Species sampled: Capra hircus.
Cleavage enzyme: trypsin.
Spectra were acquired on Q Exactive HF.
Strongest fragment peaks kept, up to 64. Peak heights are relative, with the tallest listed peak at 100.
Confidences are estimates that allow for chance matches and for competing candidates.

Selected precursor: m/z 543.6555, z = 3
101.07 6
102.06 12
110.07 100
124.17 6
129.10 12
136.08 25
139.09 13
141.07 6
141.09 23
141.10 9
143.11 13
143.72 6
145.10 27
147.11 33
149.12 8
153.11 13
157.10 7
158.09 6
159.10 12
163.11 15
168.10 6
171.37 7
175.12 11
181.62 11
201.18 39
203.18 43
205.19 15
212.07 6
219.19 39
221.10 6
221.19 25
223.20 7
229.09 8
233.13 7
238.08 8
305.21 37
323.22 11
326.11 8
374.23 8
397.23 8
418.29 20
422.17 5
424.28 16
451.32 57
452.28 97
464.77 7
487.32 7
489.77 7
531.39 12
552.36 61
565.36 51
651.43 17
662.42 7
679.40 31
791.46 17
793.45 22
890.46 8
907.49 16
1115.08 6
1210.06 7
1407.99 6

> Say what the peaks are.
[(451.32, "y1 +K[+304.2054]"), (552.36, "y2 +T"), (651.43, "y3 +V"), (452.28, "b1 +[+304.2054]-F"), (565.36, "b2 +I"), (679.40, "b3 +N"), (793.45, "b4 +N"), (907.49, "b5 +N"), (890.46, "b5-NH3"), (424.28, "a1"), (305.21, "intact tag")]

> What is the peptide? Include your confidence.
[+304.2054]-FINNNAVTK[+304.2054]
ID confidence: 0.99
Alternatives: none close

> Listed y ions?
y1, y2 and y3.

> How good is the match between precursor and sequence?
The error is -3.7 ppm, given a calculated m/z of 543.6575.